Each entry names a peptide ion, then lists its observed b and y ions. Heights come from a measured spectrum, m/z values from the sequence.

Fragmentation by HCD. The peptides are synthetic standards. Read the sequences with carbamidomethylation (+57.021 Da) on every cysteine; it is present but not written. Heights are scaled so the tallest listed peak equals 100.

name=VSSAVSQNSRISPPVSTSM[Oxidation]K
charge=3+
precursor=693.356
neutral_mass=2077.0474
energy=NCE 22
m/z	Abund	assignment
187.108	17	b(2)
274.140	1	b(3)
345.177	13	b(4)
431.721	41	y(8)++
444.245	13	b(5)
475.237	3	y(9)++
508.760	6	b(10)++
565.302	8	b(11)++
569.260	2	y(5)
608.818	24	b(12)++
609.829	1	y(11)++
653.345	4	y(12)++
657.344	6	b(13)++
710.367	9	y(13)++
765.381	12	y(7)
773.379	2	b(8)
774.396	16	y(14)++
817.912	100	y(15)++
862.434	29	y(8)
867.446	52	y(16)++
902.965	21	y(17)++
946.481	88	y(18)++
949.466	8	y(9)
989.997	40	y(19)++
1129.596	3	b(11)
1216.628	12	b(12)

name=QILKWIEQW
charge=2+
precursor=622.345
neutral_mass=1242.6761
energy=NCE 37
m/z	Abund	assignment
205.097	100	y(1)
242.150	37	b(2)
333.156	16	y(2)
355.234	19	b(3)
456.271	19	b(7)++
483.329	5	b(4)
669.408	12	b(5)
782.492	8	b(6)
889.457	10	y(6)
911.535	10	b(7)
1002.541	13	y(7)

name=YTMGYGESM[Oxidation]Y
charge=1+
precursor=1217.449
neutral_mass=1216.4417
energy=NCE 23
m/z	Abund	assignment
265.118	2	b(2)
329.117	11	y(2)
416.149	26	y(3)
453.180	10	b(4)
545.191	8	y(4)
602.213	70	y(5)
616.244	17	b(5)
673.265	11	b(6)
765.276	42	y(6)
802.308	64	b(7)
822.297	100	y(7)
889.340	44	b(8)
953.338	89	y(8)
1036.375	61	b(9)
1054.386	13	y(9)

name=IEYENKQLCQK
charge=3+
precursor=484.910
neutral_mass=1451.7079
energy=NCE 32
m/z	Abund	assignment
147.113	29	y(1)
243.134	50	b(2)
275.171	17	y(2)
402.723	8	y(6)++
406.197	3	b(3)
435.202	45	y(3)
459.745	33	y(7)++
524.266	18	y(8)++
548.286	43	y(4)
605.798	100	y(9)++
653.808	4	b(10)++
670.319	58	y(10)++
676.345	39	y(5)
804.440	18	y(6)
905.436	6	b(7)
918.483	34	y(7)
1047.525	13	y(8)

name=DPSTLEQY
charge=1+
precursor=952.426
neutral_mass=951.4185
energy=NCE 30
m/z	Abund	assignment
182.081	20	y(1)
213.087	18	b(2)
300.119	20	b(3)
310.140	34	y(2)
401.167	55	b(4)
514.251	62	b(5)
643.293	100	b(6)
771.352	27	b(7)

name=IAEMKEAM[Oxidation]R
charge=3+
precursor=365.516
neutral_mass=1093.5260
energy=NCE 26
m/z	Abund	assignment
175.119	5	y(1)
185.128	10	b(2)
314.171	1	b(3)
322.154	2	y(2)
325.668	12	y(5)++
391.188	38	y(6)++
393.191	13	y(3)
455.710	14	y(7)++
491.228	100	y(8)++
522.234	30	y(4)
650.329	18	y(5)
781.370	11	y(6)

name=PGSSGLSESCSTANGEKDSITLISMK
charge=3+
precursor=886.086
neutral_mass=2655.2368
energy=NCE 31
m/z	Abund	assignment
147.113	41	y(1)
155.081	46	b(2)
242.114	39	b(3)
278.153	32	y(2)
329.146	11	b(4)
365.185	100	y(3)
386.167	10	b(5)
478.269	32	y(4)
499.251	36	b(6)
586.283	16	b(7)
591.353	11	y(5)
661.355	11	y(12)++
692.401	24	y(6)
715.326	18	b(8)
753.895	16	y(14)++
802.358	10	b(9)
882.871	9	b(18)++
892.517	29	y(8)
927.950	19	y(17)++
971.466	50	y(18)++
1007.544	45	y(9)
1035.988	27	y(19)++
1079.504	60	y(20)++
1135.639	12	y(10)
1164.557	18	y(22)++
1251.589	19	y(24)++
1280.099	36	y(25)++
1321.703	18	y(12)
1335.548	10	b(14)
1435.746	16	y(13)

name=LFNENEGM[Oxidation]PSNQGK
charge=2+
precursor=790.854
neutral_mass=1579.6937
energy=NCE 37
m/z	Abund	assignment
147.113	4	y(1)
204.134	16	y(2)
261.160	21	b(2)
332.193	12	y(3)
375.203	8	b(3)
446.236	16	y(4)
504.245	4	b(4)
533.268	9	y(5)
630.321	100	y(6)
777.356	3	y(7)
834.377	11	y(8)
963.420	3	y(9)
1077.463	4	y(10)
1206.505	1	y(11)

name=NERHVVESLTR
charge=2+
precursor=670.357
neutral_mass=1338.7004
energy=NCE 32
m/z	Abund	assignment
175.119	73	y(1)
244.093	13	b(2)
276.167	5	y(2)
368.198	4	b(6)++
400.194	51	b(3)
432.720	14	b(7)++
470.764	22	y(8)++
532.778	5	b(9)++
537.253	5	b(4)
548.815	91	y(9)++
583.302	5	b(10)++
605.325	14	y(5)
636.321	21	b(5)
704.394	49	y(6)
735.390	15	b(6)
803.462	45	y(7)
864.432	55	b(7)
940.521	100	y(8)
951.464	15	b(8)
1064.548	18	b(9)
1165.596	15	b(10)

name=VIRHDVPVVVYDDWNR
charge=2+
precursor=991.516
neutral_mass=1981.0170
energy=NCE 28
m/z	Abund	assignment
175.119	19	y(1)
369.261	34	b(3)
475.241	98	y(3)
506.320	10	b(4)
590.268	75	y(4)
621.347	100	b(5)
720.415	34	b(6)
754.399	6	b(13)++
868.358	4	y(6)
885.440	4	y(14)++
916.536	6	b(8)
967.427	5	y(7)
1015.605	9	b(9)
1114.673	7	b(10)
1262.616	36	y(10)
1277.736	6	b(11)
1361.685	62	y(11)
1392.763	38	b(12)
1476.712	7	y(12)
1507.790	39	b(13)
1613.771	14	y(13)

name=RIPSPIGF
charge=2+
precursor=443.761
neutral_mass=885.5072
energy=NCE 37
m/z	Abund	assignment
166.086	86	y(1)
223.108	41	y(2)
270.192	12	b(2)
276.169	4	b(5)++
433.245	2	y(4)
454.277	100	b(4)
551.330	10	b(5)
664.414	23	b(6)
721.436	18	b(7)

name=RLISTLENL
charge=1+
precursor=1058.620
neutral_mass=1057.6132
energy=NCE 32
m/z	Abund	assignment
270.192	8	b(2)
383.277	13	b(3)
470.309	12	b(4)
571.356	11	b(5)
684.440	11	b(6)
813.483	100	b(7)
927.526	56	b(8)

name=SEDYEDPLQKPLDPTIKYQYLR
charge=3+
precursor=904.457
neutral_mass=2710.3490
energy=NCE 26
m/z	Abund	assignment
175.119	3	y(1)
217.082	10	b(2)
332.109	22	b(3)
435.745	3	y(6)++
451.266	1	y(3)
492.287	2	y(7)++
495.172	7	b(4)
542.811	1	y(8)++
579.325	3	y(4)
591.338	100	y(9)++
624.215	6	b(5)
648.851	4	y(10)++
739.242	12	b(6)
742.388	14	y(5)
753.919	16	y(12)++
817.967	14	y(13)++
870.483	11	y(6)
881.996	5	y(14)++
921.444	1	b(16)++
938.538	2	y(15)++
949.379	4	b(8)
983.567	4	y(7)
987.065	52	y(16)++
1044.578	17	y(17)++
1077.437	5	b(9)
1084.615	2	y(8)
1109.099	11	y(18)++
1181.668	17	y(9)
1190.631	5	y(19)++
1205.532	2	b(10)
1248.145	7	y(20)++
1296.695	2	y(10)
1506.832	8	y(12)
1530.696	21	b(13)